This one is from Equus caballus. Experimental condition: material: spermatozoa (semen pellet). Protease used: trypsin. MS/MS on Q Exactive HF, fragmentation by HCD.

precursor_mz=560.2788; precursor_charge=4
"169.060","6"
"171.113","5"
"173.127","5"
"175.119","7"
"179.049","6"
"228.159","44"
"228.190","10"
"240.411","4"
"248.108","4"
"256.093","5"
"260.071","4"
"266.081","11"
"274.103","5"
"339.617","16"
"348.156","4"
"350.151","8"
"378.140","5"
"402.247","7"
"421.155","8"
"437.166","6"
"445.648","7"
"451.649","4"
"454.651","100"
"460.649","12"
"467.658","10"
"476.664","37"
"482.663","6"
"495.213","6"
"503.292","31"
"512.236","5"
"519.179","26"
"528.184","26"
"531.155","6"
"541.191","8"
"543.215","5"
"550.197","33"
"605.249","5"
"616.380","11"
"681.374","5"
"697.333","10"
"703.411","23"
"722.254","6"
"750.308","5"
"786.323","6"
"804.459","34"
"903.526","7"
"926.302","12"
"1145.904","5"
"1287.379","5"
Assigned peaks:
175.119 → y1
256.093 → GSE-H2O internal
274.103 → GSE internal
348.156 → b3-H2O
402.247 → y3
437.166 → GSEY internal
495.213 → b4
503.292 → y4
616.380 → y5
703.411 → y6
804.459 → y7
903.526 → y8
Peptide matches:
1. TTYEQYLGSEYVTSITNLR: 99%
Molecular formula: C99H152N24O35; Calculated mass: 2237.0852 Da; Precursor mass error: +0.4 ppm; Matched intensity: 24%; Bond coverage: 8 of 18; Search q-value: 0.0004; Order not fixed by the main ion series: T1-E4, Q5-Y11, N17-L18